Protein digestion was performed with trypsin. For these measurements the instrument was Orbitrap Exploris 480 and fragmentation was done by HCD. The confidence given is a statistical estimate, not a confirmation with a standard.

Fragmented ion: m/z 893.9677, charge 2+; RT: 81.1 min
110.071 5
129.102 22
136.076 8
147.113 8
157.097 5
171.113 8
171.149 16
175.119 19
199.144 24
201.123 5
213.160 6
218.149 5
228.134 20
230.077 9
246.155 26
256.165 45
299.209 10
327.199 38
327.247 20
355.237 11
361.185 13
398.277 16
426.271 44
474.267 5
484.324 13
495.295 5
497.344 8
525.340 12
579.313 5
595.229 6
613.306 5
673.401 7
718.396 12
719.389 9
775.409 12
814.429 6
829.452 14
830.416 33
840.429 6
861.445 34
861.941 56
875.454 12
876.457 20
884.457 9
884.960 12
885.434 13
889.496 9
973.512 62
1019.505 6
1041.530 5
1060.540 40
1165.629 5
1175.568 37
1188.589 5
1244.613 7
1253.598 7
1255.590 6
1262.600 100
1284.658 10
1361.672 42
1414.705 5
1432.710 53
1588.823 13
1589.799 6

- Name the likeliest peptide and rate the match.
  1. VVGVAVSDSPTGPFIDAR (prob. 99%)

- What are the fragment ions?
  y12 1262.600
y9 973.512
y14 1432.710
b3 256.165
b5 426.271
y13 1361.672
y10 1060.540
y11 1175.568
y2 246.155
b2 199.144
internal-VG-CO 129.102
internal-GVA 228.134
y8 876.457
y1 175.119
a2 171.149
a5 398.277
y3 361.185
p-H2O^2 884.960
y7 775.409
y6 718.396
b6 525.340
b4 355.237
internal-VA 171.113
a6 497.344
b9 814.429
internal-VG 157.097
y4 474.267
y14-H2O 1414.705

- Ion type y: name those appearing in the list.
  y1, y2, y3, y4, y6, y7, y8, y9, y10, y11, y12, y13 and y14.